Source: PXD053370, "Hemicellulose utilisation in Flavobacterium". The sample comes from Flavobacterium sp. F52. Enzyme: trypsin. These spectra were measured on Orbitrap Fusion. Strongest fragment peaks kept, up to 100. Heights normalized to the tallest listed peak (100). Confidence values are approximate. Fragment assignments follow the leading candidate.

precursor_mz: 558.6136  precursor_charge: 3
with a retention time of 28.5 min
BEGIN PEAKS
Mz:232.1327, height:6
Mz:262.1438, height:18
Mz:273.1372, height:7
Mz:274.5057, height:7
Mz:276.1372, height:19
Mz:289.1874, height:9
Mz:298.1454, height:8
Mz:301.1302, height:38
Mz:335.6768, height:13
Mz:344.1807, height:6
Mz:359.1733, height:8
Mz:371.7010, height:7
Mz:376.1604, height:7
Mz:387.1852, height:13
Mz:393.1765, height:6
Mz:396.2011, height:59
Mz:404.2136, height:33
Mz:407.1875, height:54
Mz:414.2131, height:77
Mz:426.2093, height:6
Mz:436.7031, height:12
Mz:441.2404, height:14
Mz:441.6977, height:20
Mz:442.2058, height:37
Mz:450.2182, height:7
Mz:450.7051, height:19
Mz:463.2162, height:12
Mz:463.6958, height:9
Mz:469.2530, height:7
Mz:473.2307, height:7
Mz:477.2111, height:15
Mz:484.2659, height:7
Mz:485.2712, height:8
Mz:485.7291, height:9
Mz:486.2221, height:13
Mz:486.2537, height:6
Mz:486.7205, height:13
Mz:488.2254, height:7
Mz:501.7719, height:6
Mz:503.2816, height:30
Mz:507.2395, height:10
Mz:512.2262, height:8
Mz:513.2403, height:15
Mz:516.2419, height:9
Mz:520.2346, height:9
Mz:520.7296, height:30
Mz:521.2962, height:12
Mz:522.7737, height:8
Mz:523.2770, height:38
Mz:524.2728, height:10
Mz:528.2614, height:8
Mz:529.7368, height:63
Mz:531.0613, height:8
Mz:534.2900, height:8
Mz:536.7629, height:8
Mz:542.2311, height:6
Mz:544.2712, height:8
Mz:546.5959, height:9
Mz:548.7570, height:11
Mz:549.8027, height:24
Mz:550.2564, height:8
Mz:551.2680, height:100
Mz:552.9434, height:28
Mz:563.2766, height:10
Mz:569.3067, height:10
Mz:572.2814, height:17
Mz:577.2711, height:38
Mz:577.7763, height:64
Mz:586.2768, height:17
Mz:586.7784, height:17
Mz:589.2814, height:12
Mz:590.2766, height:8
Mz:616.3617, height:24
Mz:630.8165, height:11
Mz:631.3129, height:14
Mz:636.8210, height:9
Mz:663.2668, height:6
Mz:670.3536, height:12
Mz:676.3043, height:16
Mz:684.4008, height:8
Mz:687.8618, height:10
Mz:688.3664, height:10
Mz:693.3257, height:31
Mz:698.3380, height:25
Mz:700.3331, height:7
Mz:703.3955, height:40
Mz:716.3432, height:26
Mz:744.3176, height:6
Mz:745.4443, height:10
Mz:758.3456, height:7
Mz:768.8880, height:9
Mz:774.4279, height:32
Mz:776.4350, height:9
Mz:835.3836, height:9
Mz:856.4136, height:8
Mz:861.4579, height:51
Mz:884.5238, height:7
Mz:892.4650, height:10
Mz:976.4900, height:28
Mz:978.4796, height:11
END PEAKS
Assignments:
a2	273.14
b4++	276.14
y3	289.19
b2	301.13
y4-NH3	387.19
b3-H2O	396.20
y4	404.21
b6++	407.19
b3	414.21
b7-H2O++	441.70
b7++	450.71
b8-H2O++	477.21
y5-H2O	485.27
b8++	486.22
y5-NH3	486.25
b8++ M+1	486.72
y5	503.28
int(LHFN[Deamidated])	513.24
b9-H2O++	520.73
a4	523.28
b9++	529.74
b4	551.27
parent-NH3+++	552.94
b10-H2O++	577.27
b10++	586.28
b10++ M+1	586.78
y6	616.36
y12++	630.82
y12++ M+1	631.31
b12++	693.33
b5	698.34
y7	703.40
y14++	768.89
y8	774.43
y9	861.46
y10	976.49
Suggested sequence: HYLHFN[Deamidated]SASLVDAAK
Probability correct: 99%
Precursor mass error: -1.2 ppm; Bond coverage: 12 of 14; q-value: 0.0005